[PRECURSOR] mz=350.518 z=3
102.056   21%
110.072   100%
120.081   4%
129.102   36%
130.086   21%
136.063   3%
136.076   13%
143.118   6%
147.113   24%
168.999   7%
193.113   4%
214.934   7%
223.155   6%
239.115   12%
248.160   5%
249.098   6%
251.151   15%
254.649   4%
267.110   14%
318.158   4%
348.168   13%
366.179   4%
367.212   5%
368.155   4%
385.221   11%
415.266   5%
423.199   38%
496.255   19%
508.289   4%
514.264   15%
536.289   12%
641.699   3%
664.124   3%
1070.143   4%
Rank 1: HLDGIEHTK [0.99]
PTMs: none; Chemical formula: C45H72N14O15; Theoretical neutral mass: 1048.5302 Da; Explained intensity: 86%; Protein: PALM2-AKAP2 fusion protein (Pakap, O54931); Protein positions: 522-530; Protein's organism: Mus musculus; Measured neutral mass: 1048.532 Da; Stretches of unproven order: H1-L2
Peak identities:
110.072 → imm H
423.199 → b4
129.102 → y1-H2O
147.113 → y1
102.056 → imm E
130.086 → y1-NH3
496.255 → y4-H2O
251.151 → b2
514.264 → y4
267.110 → EH internal
348.168 → b3-H2O
536.289 → b5
239.115 → HT internal
385.221 → y3
249.098 → EH-H2O internal
223.155 → a2
248.160 → y2
367.212 → y3-H2O
366.179 → b3
368.155 → EHT internal
193.113 → y3 2+
508.289 → a5

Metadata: The specimen is from Mus musculus. Conditions of this sample: strain: C57BL/10J; extract: SDS lysate, MED FASP LysC and trypsin digest. Cleaved with trypsin. Instrument: Q Exactive HF (fragmentation by HCD).